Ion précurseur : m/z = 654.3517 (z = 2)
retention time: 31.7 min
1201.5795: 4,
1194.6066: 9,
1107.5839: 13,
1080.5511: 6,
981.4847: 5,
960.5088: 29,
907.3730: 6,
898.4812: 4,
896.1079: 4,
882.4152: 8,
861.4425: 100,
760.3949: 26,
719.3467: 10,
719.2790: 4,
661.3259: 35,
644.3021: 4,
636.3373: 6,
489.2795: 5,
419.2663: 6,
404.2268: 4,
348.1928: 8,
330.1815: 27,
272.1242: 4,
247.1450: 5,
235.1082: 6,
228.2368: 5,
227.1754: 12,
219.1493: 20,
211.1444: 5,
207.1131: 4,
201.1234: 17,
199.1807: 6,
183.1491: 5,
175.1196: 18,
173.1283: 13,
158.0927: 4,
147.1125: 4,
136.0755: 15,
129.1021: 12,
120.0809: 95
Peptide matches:
1. LSFVTVD(cam)SNLR | fairly high, 90%
Mods: carbamidomethylation on D7; Monoisotopic mass: 1306.6881 Da; Precursor error: +0.6 ppm; Source protein: Alpha-2-macroglobulin (A2M, Q7SIH1); Protein positions: 350-360; Measured neutral mass: 1306.689 Da; Order not shown by the fragments: S8-L10
Labelled peaks: 120.0809 imm(F) | 158.0927 y1-NH3 | 173.1283 a2 | 175.1196 y1 | 201.1234 b2 | 207.1131 int(SF-CO) | 219.1493 int(FV-CO) | 235.1082 int(SF) | 247.1450 int(FV) | 272.1242 int(VD(cam)) | 330.1815 b3-H2O | 348.1928 b3 | 489.2795 y4 | 644.3021 y5-NH3 | 661.3259 y5 | 760.3949 y6 | 861.4425 y7 | 960.5088 y8 | 1107.5839 y9 | 1194.6066 y10

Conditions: Taxon: Homo sapiens. Sample details: strain: TC-71; material: extracellular vesicles from cell culture medium; health: Ewing sarcoma; medium: IMDM with 10% vesicle-depleted fetal bovine serum; time: 24 h conditioning; extract: RIPA lysate, tryptic digest. Cleaved with trypsin. The instrument used was Q Exactive.